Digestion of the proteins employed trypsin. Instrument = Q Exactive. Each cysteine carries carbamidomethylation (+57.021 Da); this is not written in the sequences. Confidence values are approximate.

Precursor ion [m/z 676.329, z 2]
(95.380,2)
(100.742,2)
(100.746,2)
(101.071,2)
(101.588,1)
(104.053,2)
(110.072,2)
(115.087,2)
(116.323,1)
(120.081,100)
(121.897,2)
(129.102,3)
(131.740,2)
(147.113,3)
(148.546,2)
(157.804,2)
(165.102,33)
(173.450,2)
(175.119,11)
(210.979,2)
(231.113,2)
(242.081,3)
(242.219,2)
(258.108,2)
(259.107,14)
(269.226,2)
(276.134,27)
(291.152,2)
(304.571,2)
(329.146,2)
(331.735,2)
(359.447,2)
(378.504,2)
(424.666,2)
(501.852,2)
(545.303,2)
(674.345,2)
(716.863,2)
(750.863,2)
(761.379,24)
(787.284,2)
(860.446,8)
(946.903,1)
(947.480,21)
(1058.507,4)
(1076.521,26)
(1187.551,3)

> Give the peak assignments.
y_1 (175.119), y_4 (545.303), y_5 (674.345), y_6 (761.379), y_7 (860.446), y_8 (947.480), y_9 (1076.521), b_2 (276.134), y_9-H2O (1058.507), y_10-NH3 (1187.551), b_2-NH3 (259.107), internal-QE (258.108), immonium Q (101.071), immonium F (120.081)

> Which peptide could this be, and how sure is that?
{"FQESVSEEQLR": 0.99}

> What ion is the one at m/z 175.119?
The signal at m/z 175.119 corresponds to y_1, namely the last residue (R), charge 1+.